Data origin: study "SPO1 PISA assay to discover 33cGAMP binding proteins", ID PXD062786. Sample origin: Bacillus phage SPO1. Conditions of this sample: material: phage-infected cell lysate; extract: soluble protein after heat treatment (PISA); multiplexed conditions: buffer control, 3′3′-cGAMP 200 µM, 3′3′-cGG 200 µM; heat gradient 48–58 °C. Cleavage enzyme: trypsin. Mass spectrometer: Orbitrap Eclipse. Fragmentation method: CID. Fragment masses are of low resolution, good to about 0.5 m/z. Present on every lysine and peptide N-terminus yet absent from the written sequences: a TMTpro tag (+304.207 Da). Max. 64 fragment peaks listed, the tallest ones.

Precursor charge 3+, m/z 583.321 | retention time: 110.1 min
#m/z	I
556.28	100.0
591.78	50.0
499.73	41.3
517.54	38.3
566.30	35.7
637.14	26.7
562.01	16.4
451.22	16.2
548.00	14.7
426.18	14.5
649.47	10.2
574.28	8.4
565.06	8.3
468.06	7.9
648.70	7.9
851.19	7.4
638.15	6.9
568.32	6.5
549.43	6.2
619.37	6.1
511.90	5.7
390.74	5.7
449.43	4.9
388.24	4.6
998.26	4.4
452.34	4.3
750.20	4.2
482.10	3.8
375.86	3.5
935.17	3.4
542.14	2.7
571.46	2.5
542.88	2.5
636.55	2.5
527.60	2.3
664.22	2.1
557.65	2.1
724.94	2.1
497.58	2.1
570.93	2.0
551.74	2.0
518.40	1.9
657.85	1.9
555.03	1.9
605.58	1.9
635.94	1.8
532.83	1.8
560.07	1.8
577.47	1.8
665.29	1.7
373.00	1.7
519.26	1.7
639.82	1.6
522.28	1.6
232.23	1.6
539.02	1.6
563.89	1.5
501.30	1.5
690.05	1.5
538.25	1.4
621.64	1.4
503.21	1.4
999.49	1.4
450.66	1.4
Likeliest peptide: GEM(ox)AAAFIADK (prob. 99%)
Mods: oxidation on M3
Molecular formula: C65[13C]14H128N14[15N]4O23S
Monoisotopic mass: 1746.9472 Da
Intensity explained: 63%
Backbone bonds with an ion: 6 of 10
Precursor neutral mass: 1746.941 Da
Cleavage: one end was not made by the enzyme
Residues the ladder does not order: G1-A5
Fragment ions:
  390.74 b5 2+
  426.18 b6 2+
  449.43 y5 2+
  451.22 y1
  452.34 y1 13C
  499.73 b7 2+
  548.00 y2-H2O or b8-NH3 2+
  556.28 b8 2+
  566.30 y2
  591.78 b9 2+
  637.14 y3
  649.47 b10 2+
  750.20 y4
  851.19 b6
  998.26 b7